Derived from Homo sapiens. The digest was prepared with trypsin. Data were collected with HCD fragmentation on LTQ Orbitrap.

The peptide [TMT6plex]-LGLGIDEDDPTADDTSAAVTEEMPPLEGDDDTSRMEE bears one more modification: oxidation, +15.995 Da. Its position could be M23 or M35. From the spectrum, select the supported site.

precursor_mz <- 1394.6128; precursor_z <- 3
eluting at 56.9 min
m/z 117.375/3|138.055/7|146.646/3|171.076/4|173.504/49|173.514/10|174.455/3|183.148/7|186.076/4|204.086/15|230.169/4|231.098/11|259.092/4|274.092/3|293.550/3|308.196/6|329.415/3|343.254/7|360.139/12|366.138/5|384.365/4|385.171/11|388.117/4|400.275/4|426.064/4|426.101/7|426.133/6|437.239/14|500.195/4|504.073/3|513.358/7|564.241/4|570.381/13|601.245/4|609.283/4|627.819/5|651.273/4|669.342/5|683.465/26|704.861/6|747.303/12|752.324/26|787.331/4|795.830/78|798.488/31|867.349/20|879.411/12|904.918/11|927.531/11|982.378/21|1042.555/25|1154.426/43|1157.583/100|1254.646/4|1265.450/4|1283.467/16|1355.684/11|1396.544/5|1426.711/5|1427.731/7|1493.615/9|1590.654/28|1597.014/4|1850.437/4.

M23 is the site: [TMT6plex]-LGLGIDEDDPTADDTSAAVTEEM[Oxidation]PPLEGDDDTSRMEE. Putting the modification on M23 matches y14 2+ at 795.830, y10 at 1154.426 and y14 at 1590.654; putting it on M35 does not.

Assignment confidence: firm
Peak annotations:
564.241	y4
651.273	y5
752.324	y6
867.349	y7
982.378	y8
1154.426	y10
1283.467	y11
1396.544	y12
1493.615	y13
747.303	y13 2+
1590.654	y14
795.830	y14 2+
343.254	b1
400.275	b2
513.358	b3
570.381	b4
683.465	b5
798.488	b6
927.531	b7
1042.555	b8
1157.583	b9
1254.646	b10
1355.684	b11
1426.711	b12
259.092	y2-H2O
1265.450	y11-H2O
231.098	internal-TE
308.196	internal-PPL
360.139	internal-TEE
385.171	internal-DPTA
437.239	internal-PPLE
500.195	internal-PTADD
601.245	internal-PTADDT
609.283	internal-PPLEGD
230.169	cleaved tag